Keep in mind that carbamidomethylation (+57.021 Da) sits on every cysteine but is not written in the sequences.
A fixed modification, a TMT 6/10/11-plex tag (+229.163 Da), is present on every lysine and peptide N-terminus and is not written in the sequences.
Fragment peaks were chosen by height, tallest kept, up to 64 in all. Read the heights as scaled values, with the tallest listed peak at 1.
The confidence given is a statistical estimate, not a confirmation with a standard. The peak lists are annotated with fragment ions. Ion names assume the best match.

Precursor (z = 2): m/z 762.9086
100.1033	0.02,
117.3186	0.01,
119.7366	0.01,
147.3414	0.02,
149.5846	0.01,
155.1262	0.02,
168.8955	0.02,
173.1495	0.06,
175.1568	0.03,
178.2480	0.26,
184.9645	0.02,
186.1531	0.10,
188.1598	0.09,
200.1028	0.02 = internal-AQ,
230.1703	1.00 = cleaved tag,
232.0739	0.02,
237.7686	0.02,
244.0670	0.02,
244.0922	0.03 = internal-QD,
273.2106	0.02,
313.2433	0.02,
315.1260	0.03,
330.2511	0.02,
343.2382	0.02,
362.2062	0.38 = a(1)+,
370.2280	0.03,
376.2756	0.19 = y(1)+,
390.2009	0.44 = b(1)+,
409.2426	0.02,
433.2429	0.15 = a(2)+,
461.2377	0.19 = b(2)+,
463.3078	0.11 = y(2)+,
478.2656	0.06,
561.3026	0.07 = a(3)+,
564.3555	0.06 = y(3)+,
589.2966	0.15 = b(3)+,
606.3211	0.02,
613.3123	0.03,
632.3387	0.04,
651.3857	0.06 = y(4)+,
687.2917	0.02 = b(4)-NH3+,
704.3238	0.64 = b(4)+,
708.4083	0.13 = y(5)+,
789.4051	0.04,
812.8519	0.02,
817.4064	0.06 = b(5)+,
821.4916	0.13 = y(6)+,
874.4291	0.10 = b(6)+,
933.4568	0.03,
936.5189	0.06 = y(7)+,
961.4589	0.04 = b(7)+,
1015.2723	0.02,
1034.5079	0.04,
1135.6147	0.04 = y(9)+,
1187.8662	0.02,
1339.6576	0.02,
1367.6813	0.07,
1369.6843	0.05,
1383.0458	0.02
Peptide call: CAQDLGSTSK
Probability: 0.99
Mods: only the fixed ones
Theoretical neutral mass: 1523.8019 Da
Bonds covered: 9 of 9
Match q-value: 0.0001
Organism: Homo sapiens
Residues the ladder does not order: none

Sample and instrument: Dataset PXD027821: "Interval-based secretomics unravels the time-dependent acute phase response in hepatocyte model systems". Biological source: Homo sapiens. Sample conditions: material: secretome (cell culture supernatant). The protease used was trypsin. Instrument of acquisition: Q Exactive.